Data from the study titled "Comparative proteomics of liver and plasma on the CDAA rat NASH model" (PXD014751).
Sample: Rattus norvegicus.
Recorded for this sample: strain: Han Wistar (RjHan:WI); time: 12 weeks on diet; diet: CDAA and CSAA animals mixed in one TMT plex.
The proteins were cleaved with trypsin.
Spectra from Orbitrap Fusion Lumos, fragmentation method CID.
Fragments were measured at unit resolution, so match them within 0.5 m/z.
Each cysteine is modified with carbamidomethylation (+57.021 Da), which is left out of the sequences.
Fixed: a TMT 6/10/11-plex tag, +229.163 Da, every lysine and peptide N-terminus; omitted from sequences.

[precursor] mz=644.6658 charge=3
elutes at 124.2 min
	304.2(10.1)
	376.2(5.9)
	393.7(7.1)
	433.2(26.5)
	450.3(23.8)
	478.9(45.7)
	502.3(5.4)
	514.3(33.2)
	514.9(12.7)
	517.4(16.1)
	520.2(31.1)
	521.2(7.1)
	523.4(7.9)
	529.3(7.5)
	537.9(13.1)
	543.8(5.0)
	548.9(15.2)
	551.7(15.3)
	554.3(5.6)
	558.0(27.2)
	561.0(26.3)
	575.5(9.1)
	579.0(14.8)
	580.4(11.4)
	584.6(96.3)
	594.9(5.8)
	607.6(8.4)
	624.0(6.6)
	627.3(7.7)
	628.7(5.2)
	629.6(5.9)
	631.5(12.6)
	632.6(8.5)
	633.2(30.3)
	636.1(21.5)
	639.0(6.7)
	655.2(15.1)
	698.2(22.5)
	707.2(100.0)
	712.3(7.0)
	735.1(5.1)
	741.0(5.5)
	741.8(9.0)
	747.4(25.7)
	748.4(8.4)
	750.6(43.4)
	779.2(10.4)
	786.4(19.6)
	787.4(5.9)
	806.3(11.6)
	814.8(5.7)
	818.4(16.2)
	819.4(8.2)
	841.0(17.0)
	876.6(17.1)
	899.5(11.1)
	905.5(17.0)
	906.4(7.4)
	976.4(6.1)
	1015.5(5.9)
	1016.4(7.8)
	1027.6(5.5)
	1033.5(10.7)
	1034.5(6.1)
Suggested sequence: EAVEQLGASANLSEER, probability 99%
PTMs: only the fixed ones | Molecular formula: C77[13C]4H135N22[15N]O31 | Theoretical neutral mass: 1930.9799 Da | Bonds covered: 11 of 15 | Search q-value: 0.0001 | From protein: COMM domain-containing protein 5 (Commd5, Q9ERR2) | Position in protein: 66-81 | Species: Rattus norvegicus | Residues the ladder does not order: E1-V3, E4-Q5, E15-R16
Fragment matches:
304.2 y2
433.2 y3
520.2 y4
633.2 y5
747.4 y6
818.4 y7
905.5 y8
976.4 y9
1033.5 y10
517.4 y10(2+)
529.3 b3
786.4 b5
899.5 b6
478.9 b7(2+)
1027.6 b8
514.3 b8(2+)
558.0 b9(2+)
707.2 b12(2+)
750.6 b13(2+)
814.8 b14(2+)
502.3 y4-H2O
1015.5 y10-H2O
1016.4 y10-NH3
548.9 b9-H2O(2+)
584.6 b10-H2O(2+)
521.2 y4 isotope
748.4 y6 isotope
819.4 y7 isotope
906.4 y8 isotope
1034.5 y10 isotope